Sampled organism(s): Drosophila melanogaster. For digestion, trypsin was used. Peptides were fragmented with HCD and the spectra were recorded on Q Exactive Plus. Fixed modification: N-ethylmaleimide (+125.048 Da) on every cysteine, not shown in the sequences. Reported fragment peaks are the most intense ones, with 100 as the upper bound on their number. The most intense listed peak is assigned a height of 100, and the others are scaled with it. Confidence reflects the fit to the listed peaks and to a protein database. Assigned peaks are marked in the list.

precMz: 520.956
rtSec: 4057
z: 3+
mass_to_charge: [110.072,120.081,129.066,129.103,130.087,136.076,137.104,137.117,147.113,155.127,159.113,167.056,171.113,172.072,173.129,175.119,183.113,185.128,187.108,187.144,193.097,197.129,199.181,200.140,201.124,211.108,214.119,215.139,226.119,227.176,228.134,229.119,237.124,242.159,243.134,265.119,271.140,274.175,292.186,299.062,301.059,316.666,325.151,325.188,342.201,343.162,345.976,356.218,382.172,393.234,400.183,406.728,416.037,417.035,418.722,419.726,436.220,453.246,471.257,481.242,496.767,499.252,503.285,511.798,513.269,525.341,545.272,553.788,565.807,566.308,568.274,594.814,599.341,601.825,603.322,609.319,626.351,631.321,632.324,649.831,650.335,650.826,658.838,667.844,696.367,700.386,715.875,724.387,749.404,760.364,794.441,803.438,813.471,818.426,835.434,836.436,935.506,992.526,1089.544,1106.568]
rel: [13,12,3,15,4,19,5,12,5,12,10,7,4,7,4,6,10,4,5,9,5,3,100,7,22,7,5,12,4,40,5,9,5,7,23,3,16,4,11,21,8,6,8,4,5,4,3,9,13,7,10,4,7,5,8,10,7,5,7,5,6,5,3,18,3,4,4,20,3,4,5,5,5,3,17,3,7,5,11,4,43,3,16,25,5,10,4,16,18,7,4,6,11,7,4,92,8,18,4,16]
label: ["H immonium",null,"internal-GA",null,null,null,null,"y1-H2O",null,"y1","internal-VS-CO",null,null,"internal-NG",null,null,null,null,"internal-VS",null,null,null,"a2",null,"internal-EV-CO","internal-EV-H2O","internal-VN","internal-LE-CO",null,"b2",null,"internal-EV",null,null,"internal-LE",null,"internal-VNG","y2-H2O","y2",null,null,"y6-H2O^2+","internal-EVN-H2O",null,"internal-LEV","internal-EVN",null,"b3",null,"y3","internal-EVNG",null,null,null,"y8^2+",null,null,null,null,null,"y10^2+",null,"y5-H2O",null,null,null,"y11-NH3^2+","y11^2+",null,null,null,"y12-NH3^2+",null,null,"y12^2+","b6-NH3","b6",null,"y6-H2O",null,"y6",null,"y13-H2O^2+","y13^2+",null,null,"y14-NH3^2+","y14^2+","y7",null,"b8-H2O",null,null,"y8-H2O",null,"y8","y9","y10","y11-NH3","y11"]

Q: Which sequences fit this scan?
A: ILEVNGVSVEGATHK[Label:13C(6)15N(2)] [secure]

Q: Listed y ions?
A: y1, y2, y3, y6, y7, y8, y9, y10, y11, y12, y13 and y14.

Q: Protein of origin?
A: LD13361p (Snx27, Q9W486), residues 106 to 120.